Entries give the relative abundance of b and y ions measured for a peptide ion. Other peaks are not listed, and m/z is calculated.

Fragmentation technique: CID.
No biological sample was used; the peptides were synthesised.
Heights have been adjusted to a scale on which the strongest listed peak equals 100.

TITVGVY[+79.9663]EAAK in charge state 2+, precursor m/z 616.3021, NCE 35
mass=215.139;height=11 (b2)
mass=218.150;height=2 (y2)
mass=316.187;height=9 (b3)
mass=409.178;height=1 (y7^2)
mass=415.255;height=7 (b4)
mass=418.230;height=3 (y4)
mass=458.712;height=3 (y8^2)
mass=472.277;height=4 (b5)
mass=509.236;height=62 (y9^2)
mass=565.778;height=2 (y10^2)
mass=571.345;height=9 (b6)
mass=661.259;height=27 (y5)
mass=760.328;height=15 (y6)
mass=814.375;height=2 (b7)
mass=817.349;height=100 (y7)
mass=916.418;height=21 (y8)
mass=943.417;height=1 (b8)
mass=1014.454;height=3 (b9)
mass=1017.465;height=51 (y9)
mass=1085.491;height=5 (b10)

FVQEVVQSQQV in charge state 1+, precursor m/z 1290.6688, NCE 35
mass=461.235;height=1 (y4)
mass=504.245;height=5 (b4)
mass=589.294;height=16 (y5)
mass=603.314;height=24 (b5)
mass=688.362;height=11 (y6)
mass=702.382;height=36 (b6)
mass=787.431;height=2 (y7)
mass=830.441;height=40 (b7)
mass=916.473;height=6 (y8)
mass=917.473;height=45 (b8)
mass=1044.532;height=9 (y9)
mass=1045.531;height=62 (b9)
mass=1173.590;height=100 (b10)

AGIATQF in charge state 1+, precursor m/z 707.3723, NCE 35
mass=242.150;height=3 (b3)
mass=294.145;height=13 (y2)
mass=313.187;height=8 (b4)
mass=395.193;height=26 (y3)
mass=414.235;height=24 (b5)
mass=466.230;height=13 (y4)
mass=542.293;height=100 (b6)
mass=579.314;height=8 (y5)
mass=636.335;height=2 (y6)

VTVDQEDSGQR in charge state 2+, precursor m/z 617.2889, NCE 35
mass=175.119;height=2 (y1)
mass=201.123;height=13 (b2)
mass=300.192;height=2 (b3)
mass=303.178;height=3 (y2)
mass=360.199;height=16 (y3)
mass=410.183;height=7 (y7^2)
mass=415.219;height=17 (b4)
mass=447.231;height=33 (y4)
mass=467.697;height=2 (y8^2)
mass=517.231;height=81 (y9^2)
mass=543.277;height=10 (b5)
mass=562.258;height=40 (y5)
mass=567.755;height=20 (y10^2)
mass=672.320;height=10 (b6)
mass=691.301;height=48 (y6)
mass=787.347;height=21 (b7)
mass=819.359;height=43 (y7)
mass=874.379;height=5 (b8)
mass=931.400;height=2 (b9)
mass=934.386;height=100 (y8)
mass=1033.454;height=62 (y9)
mass=1059.459;height=9 (b10)
mass=1134.502;height=4 (y10)

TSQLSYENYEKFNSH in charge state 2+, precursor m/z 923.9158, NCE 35
mass=317.146;height=10 (b3)
mass=357.152;height=20 (y3)
mass=430.230;height=20 (b4)
mass=462.714;height=6 (y7^2)
mass=504.220;height=38 (y4)
mass=517.262;height=5 (b5)
mass=519.736;height=2 (y8^2)
mass=584.257;height=5 (y9^2)
mass=632.315;height=80 (y5)
mass=665.789;height=5 (y10^2)
mass=680.325;height=13 (b6)
mass=709.305;height=22 (y11^2)
mass=745.844;height=2 (b12^2)
mass=761.358;height=52 (y6)
mass=765.847;height=63 (y12^2)
mass=802.865;height=9 (b13^2)
mass=809.368;height=17 (b7)
mass=829.876;height=41 (y13^2)
mass=846.381;height=2 (b14^2)
mass=873.392;height=20 (y14^2)
mass=1038.464;height=84 (y8)
mass=1086.474;height=23 (b9)
mass=1167.506;height=100 (y9)
mass=1215.516;height=22 (b10)
mass=1330.570;height=78 (y10)
mass=1343.611;height=16 (b11)
mass=1417.602;height=100 (y11)
mass=1490.680;height=32 (b12)
mass=1530.686;height=18 (y12)
mass=1604.723;height=35 (b13)
mass=1658.745;height=4 (y13)
mass=1691.755;height=41 (b14)

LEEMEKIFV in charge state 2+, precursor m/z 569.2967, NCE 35
mass=243.134;height=43 (b2)
mass=265.155;height=54 (y2)
mass=372.177;height=20 (b3)
mass=378.239;height=4 (y3)
mass=437.223;height=5 (b7^2)
mass=448.233;height=4 (y7^2)
mass=503.217;height=15 (b4)
mass=506.334;height=18 (y4)
mass=510.757;height=38 (b8^2)
mass=512.755;height=6 (y8^2)
mass=632.260;height=22 (b5)
mass=635.376;height=21 (y5)
mass=760.355;height=18 (b6)
mass=766.417;height=26 (y6)
mass=873.439;height=100 (b7)
mass=895.459;height=91 (y7)
mass=1020.507;height=49 (b8)
mass=1024.502;height=5 (y8)

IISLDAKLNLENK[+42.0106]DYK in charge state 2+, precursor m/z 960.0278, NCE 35
mass=310.176;height=20 (y2)
mass=314.207;height=4 (b3)
mass=425.203;height=11 (y3)
mass=427.292;height=3 (b4)
mass=484.792;height=1 (b9^2)
mass=542.318;height=12 (b5)
mass=595.309;height=15 (y4)
mass=613.356;height=10 (b6)
mass=653.854;height=5 (y10^2)
mass=689.372;height=22 (y11^2)
mass=709.352;height=37 (y5)
mass=741.451;height=16 (b7)
mass=746.886;height=8 (y12^2)
mass=747.930;height=4 (b13^2)
mass=803.428;height=13 (y13^2)
mass=805.443;height=5 (b14^2)
mass=838.394;height=47 (y6)
mass=846.944;height=67 (y14^2)
mass=854.535;height=42 (b8)
mass=886.975;height=12 (b15^2)
mass=903.486;height=21 (y15^2)
mass=951.478;height=70 (y7)
mass=968.578;height=7 (b9)
mass=1065.521;height=82 (y8)
mass=1081.662;height=19 (b10)
mass=1178.605;height=100 (y9)
mass=1210.704;height=17 (b11)
mass=1306.700;height=36 (y10)
mass=1324.747;height=6 (b12)
mass=1377.737;height=45 (y11)
mass=1492.764;height=18 (y12)
mass=1494.853;height=7 (b13)
mass=1605.848;height=2 (y13)
mass=1609.880;height=65 (b14)
mass=1692.880;height=10 (y14)
mass=1772.943;height=7 (b15)

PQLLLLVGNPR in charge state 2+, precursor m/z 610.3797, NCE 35
mass=175.119;height=1 (y1)
mass=226.119;height=29 (b2)
mass=272.172;height=21 (y2)
mass=339.203;height=38 (b3)
mass=384.740;height=2 (y7^2)
mass=386.215;height=32 (y3)
mass=441.282;height=1 (y8^2)
mass=443.236;height=100 (y4)
mass=452.287;height=35 (b4)
mass=497.824;height=16 (y9^2)
mass=542.305;height=69 (y5)
mass=561.853;height=5 (y10^2)
mass=565.371;height=54 (b5)
mass=655.389;height=87 (y6)
mass=678.455;height=53 (b6)
mass=768.473;height=69 (y7)
mass=777.523;height=57 (b7)
mass=834.545;height=22 (b8)
mass=881.557;height=47 (y8)
mass=948.588;height=22 (b9)
mass=994.641;height=61 (y9)
mass=1045.641;height=1 (b10)
mass=1122.699;height=2 (y10)

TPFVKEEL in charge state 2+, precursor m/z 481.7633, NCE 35
mass=199.108;height=11 (b2)
mass=346.176;height=9 (b3)
mass=351.695;height=2 (b6^2)
mass=382.713;height=26 (y6^2)
mass=390.187;height=1 (y3)
mass=416.216;height=11 (b7^2)
mass=431.239;height=100 (y7^2)
mass=445.245;height=7 (b4)
mass=518.282;height=21 (y4)
mass=573.340;height=2 (b5)
mass=617.350;height=20 (y5)
mass=702.382;height=3 (b6)
mass=764.419;height=44 (y6)
mass=831.425;height=10 (b7)
mass=861.472;height=4 (y7)

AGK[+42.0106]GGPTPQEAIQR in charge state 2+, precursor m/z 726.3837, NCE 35
mass=299.171;height=16 (b3)
mass=303.178;height=13 (y2)
mass=356.193;height=5 (b4)
mass=413.214;height=12 (b5)
mass=416.262;height=11 (y3)
mass=421.230;height=1 (y7^2)
mass=487.299;height=17 (y4)
mass=520.280;height=1 (y9^2)
mass=548.791;height=6 (y10^2)
mass=575.299;height=5 (b12^2)
mass=577.302;height=4 (y11^2)
mass=611.315;height=27 (b7)
mass=616.341;height=10 (y5)
mass=662.354;height=23 (y12^2)
mass=690.865;height=7 (y13^2)
mass=708.367;height=9 (b8)
mass=744.400;height=2 (y6)
mass=836.426;height=6 (b9)
mass=841.453;height=100 (y7)
mass=942.500;height=4 (y8)
mass=965.469;height=9 (b10)
mass=1036.506;height=8 (b11)
mass=1039.553;height=52 (y9)
mass=1096.575;height=31 (y10)
mass=1149.590;height=17 (b12)
mass=1153.596;height=54 (y11)
mass=1277.648;height=13 (b13)

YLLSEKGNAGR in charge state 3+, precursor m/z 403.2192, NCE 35
mass=277.155;height=16 (b2)
mass=301.672;height=3 (y6^2)
mass=366.193;height=1 (y7^2)
mass=390.239;height=2 (b3)
mass=409.709;height=8 (y8^2)
mass=466.251;height=100 (y9^2)
mass=474.242;height=2 (y5)
mass=522.793;height=4 (y10^2)

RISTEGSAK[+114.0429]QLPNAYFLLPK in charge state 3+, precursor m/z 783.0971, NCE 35
mass=244.166;height=5 (y2)
mass=270.192;height=2 (b2)
mass=357.250;height=8 (y3)
mass=401.706;height=2 (b8^2)
mass=458.272;height=5 (b4)
mass=470.334;height=3 (y4)
mass=522.775;height=7 (b9^2)
mass=531.803;height=14 (y9^2)
mass=587.315;height=29 (b5)
mass=588.345;height=9 (y10^2)
mass=617.402;height=6 (y5)
mass=643.347;height=56 (b11^2)
mass=644.336;height=11 (b6)
mass=652.374;height=1 (y11^2)
mass=691.873;height=3 (b12^2)
mass=731.368;height=17 (b7)
mass=748.894;height=4 (b13^2)
mass=773.443;height=11 (y12^2)
mass=802.405;height=34 (b8)
mass=808.962;height=4 (y13^2)
mass=851.503;height=5 (y7)
mass=852.478;height=5 (y14^2)
mass=865.945;height=4 (b15^2)
mass=880.988;height=3 (y15^2)
mass=939.479;height=9 (b16^2)
mass=965.545;height=5 (y8)
mass=996.033;height=7 (y17^2)
mass=1039.549;height=2 (y18^2)
mass=1044.543;height=13 (b9)
mass=1052.563;height=15 (b18^2)
mass=1062.598;height=100 (y9)
mass=1096.092;height=1 (y19^2)
mass=1101.089;height=1 (b19^2)
mass=1172.602;height=5 (b10)
mass=1175.682;height=16 (y10)
mass=1285.686;height=8 (b11)
mass=1303.741;height=7 (y11)

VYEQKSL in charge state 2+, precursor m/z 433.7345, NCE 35
mass=132.102;height=2 (y1)
mass=219.134;height=4 (y2)
mass=263.139;height=42 (b2)
mass=347.229;height=5 (y3)
mass=368.187;height=4 (b6^2)
mass=384.200;height=8 (y6^2)
mass=392.182;height=7 (b3)
mass=475.287;height=15 (y4)
mass=520.240;height=3 (b4)
mass=604.330;height=100 (y5)
mass=648.335;height=6 (b5)
mass=735.367;height=8 (b6)
mass=767.393;height=15 (y6)

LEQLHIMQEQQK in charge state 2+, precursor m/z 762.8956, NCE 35
mass=243.134;height=4 (b2)
mass=275.171;height=3 (y2)
mass=367.713;height=1 (b6^2)
mass=371.193;height=21 (b3)
mass=403.230;height=7 (y3)
mass=484.277;height=8 (b4)
mass=497.263;height=3 (b8^2)
mass=521.261;height=15 (y8^2)
mass=532.273;height=16 (y4)
mass=561.784;height=3 (b9^2)
mass=577.803;height=6 (y9^2)
mass=621.336;height=41 (b5)
mass=625.814;height=6 (b10^2)
mass=641.832;height=30 (y10^2)
mass=660.331;height=23 (y5)
mass=689.843;height=6 (b11^2)
mass=706.354;height=21 (y11^2)
mass=734.420;height=67 (b6)
mass=791.372;height=96 (y6)
mass=865.460;height=31 (b7)
mass=904.456;height=76 (y7)
mass=993.519;height=26 (b8)
mass=1041.515;height=100 (y8)
mass=1122.561;height=29 (b9)
mass=1154.599;height=27 (y9)
mass=1250.620;height=21 (b10)
mass=1282.657;height=5 (y10)
mass=1378.678;height=13 (b11)